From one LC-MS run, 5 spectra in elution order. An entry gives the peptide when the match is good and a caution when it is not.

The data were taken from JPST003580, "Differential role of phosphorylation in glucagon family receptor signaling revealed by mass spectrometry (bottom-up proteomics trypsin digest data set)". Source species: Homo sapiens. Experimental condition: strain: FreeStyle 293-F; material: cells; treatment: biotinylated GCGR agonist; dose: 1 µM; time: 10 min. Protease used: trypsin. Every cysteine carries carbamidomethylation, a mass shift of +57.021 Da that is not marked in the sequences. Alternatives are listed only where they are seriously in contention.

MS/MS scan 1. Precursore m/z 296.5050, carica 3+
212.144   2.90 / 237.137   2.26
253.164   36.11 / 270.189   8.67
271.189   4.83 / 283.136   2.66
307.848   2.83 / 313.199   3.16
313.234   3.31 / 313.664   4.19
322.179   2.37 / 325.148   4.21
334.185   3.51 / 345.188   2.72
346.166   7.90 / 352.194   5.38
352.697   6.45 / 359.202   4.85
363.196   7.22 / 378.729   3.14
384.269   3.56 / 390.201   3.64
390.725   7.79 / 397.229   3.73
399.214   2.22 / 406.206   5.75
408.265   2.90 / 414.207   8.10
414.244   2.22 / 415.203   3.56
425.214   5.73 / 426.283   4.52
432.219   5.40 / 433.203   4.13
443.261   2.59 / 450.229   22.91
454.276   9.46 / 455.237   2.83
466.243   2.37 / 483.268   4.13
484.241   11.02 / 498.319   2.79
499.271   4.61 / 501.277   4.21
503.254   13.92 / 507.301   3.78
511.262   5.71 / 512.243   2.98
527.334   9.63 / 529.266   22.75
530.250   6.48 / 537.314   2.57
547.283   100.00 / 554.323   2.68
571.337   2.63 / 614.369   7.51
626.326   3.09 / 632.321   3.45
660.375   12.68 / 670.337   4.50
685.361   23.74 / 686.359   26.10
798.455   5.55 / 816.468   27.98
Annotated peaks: no assignments
Candidate sequences: no peptide assigned

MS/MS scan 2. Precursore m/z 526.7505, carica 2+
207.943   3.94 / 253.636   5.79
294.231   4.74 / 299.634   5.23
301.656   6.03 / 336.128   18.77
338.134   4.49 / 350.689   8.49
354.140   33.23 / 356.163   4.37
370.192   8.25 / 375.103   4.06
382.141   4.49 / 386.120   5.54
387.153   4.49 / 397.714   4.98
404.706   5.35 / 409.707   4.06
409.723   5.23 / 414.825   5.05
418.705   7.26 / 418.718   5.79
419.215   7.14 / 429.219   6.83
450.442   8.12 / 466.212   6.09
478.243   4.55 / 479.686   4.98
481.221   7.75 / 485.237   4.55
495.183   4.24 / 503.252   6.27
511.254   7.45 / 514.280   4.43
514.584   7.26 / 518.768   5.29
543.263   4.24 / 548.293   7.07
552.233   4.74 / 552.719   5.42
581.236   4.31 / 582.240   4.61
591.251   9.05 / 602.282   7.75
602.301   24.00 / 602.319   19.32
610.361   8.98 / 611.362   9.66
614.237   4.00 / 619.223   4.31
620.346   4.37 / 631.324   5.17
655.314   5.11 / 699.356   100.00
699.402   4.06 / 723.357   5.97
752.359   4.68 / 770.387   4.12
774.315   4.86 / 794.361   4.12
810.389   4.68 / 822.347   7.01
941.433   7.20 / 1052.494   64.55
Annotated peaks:
699.356 y6
1052.494 precursor
354.140 b3
602.301 y5
336.128 b3-H2O
301.656 y5++
418.718 y7++
Candidate sequences:
1. SEHPPLCGR, 55%
2. another sequence or form, 45%

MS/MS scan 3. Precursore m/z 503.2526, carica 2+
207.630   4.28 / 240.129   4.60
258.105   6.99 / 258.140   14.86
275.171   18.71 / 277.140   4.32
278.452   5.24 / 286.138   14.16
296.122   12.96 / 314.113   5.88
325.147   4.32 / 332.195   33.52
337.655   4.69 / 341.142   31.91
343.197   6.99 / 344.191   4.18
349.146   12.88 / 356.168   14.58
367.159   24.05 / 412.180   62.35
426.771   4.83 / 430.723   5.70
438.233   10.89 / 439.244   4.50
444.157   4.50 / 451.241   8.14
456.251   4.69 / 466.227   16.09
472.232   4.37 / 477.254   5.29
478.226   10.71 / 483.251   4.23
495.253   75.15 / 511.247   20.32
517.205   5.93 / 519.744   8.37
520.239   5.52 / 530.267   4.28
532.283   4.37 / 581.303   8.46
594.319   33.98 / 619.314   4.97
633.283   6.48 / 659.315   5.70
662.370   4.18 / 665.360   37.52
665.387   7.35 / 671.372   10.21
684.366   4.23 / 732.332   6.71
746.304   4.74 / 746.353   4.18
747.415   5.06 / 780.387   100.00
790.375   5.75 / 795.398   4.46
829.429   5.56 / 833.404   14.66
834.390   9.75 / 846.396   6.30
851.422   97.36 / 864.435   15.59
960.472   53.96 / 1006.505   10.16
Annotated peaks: no assignments
Candidate sequences: none found

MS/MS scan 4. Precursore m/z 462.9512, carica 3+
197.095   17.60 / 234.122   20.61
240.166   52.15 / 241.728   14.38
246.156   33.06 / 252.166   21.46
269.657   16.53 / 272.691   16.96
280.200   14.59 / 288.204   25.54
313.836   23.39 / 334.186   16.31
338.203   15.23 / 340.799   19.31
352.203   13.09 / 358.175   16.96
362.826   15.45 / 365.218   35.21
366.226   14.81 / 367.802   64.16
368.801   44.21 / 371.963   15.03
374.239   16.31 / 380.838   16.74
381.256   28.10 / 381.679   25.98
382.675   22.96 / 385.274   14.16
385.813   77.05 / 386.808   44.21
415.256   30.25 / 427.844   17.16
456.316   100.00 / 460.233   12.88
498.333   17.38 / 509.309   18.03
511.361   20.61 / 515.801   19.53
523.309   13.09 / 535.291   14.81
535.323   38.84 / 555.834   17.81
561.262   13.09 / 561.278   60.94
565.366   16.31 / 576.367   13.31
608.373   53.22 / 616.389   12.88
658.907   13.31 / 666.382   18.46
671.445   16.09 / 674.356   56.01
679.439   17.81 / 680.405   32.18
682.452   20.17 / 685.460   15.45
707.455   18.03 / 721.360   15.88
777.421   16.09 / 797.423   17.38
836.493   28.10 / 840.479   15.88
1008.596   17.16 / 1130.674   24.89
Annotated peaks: no assignments
Candidate sequences: no reliable match

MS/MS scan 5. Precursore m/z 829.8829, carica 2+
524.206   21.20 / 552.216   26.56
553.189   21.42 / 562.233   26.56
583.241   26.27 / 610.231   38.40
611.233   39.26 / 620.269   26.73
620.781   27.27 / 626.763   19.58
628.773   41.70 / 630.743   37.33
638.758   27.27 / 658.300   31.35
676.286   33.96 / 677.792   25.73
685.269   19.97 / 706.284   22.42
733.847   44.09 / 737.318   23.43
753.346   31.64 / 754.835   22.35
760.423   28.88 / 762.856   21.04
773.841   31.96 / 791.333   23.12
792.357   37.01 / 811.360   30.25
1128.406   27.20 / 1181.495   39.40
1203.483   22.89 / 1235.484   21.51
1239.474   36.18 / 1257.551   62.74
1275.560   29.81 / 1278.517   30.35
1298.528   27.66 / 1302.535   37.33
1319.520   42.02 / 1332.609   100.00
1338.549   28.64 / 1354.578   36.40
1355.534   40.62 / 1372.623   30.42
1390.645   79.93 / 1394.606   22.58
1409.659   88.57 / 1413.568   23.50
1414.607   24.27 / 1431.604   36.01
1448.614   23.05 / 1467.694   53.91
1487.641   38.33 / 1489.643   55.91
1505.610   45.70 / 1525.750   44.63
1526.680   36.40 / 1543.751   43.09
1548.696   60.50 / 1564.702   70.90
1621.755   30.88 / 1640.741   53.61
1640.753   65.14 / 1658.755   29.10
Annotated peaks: no assignments
Candidate sequences: unassigned